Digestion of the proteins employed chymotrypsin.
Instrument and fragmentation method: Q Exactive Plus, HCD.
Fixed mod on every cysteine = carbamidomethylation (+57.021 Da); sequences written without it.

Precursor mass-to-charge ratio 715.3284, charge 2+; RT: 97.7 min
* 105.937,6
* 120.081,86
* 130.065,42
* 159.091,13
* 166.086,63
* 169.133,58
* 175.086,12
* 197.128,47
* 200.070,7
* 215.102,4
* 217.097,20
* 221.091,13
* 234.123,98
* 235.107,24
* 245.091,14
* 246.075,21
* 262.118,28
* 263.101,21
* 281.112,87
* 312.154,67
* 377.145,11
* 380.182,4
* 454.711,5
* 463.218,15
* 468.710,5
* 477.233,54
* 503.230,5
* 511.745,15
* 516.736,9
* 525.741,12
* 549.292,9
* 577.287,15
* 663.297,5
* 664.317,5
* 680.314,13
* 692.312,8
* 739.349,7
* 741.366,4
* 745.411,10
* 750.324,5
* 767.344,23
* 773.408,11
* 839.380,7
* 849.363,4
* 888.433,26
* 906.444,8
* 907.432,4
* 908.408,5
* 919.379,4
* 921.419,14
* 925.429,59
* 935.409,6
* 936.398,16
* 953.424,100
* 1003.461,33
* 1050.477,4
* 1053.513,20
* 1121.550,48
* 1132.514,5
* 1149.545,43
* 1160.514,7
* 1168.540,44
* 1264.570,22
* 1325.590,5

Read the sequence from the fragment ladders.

The precursor at m/z 715.3284, charge 2+, has a neutral mass of 1428.642 Da.

y ladder (C-terminus first), start = water + proton (19.018):
y1 166.086: +147.068 = F
y2 281.112: +115.026 = D
y3 380.182: +99.070 = V
y4 477.233: +97.051 = P
y(n) 906.444: +429.211 = an unresolved gap
y(n) 1053.513: +147.069 = F
y(n) 1168.540: +115.027 = D
Subtract the last y ion from the whole peptide (MH+): 261.11 = perhaps F + N (order unknown)

b ions in order from the N-terminus, measured from a proton (1.007):
b2 262.118: +261.111 = perhaps F + N (order unknown)
b3 377.145: +115.027 = D
b5 680.314: +303.169 = perhaps F + R (order unknown)
b6 767.344: +87.030 = S
b7 953.424: +186.080 = W
b8 1050.477: +97.053 = P
b9 1149.545: +99.068 = V
b10 1264.570: +115.025 = D
What is left from the last b ion to MH+ less water: 147.07 = F

b 680.314 plus y 906.444 differs from the neutral mass plus two protons by 156.10 = R

From these steps alone: [261.111]DFRSWPVDF.

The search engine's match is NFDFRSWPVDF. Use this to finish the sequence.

261.111 = NF (calculated 261.111)
Calculated mass 1428.646 Da; observed 1428.642 Da.

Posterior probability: 0.99
Annotated peaks: 166.086 is y1 | 281.112 is y2 | 380.182 is y3 | 477.233 is y4 | 906.444 is y7 | 1053.513 is y8 | 1168.540 is y9 | 262.118 is b2 | 377.145 is b3 | 680.314 is b5 | 767.344 is b6 | 953.424 is b7 | 1050.477 is b8 | 525.741 is b8(2+) | 1149.545 is b9 | 1264.570 is b10 | 263.101 is y2-H2O | 888.433 is y7-H2O | 245.091 is b2-NH3 | 750.324 is b6-NH3 | 935.409 is b7-H2O | 936.398 is b7-NH3 | 516.736 is b8-H2O(2+) | 1132.514 is b9-NH3 | 234.123 is a2 | 739.349 is a6 | 925.429 is a7 | 1121.550 is a9 | 169.133 is internal PV-CO | 197.128 is internal PV | 215.102 is internal VD | 312.154 is internal PVD | 577.287 is internal FRSW | 120.081 is imm F | 159.091 is imm W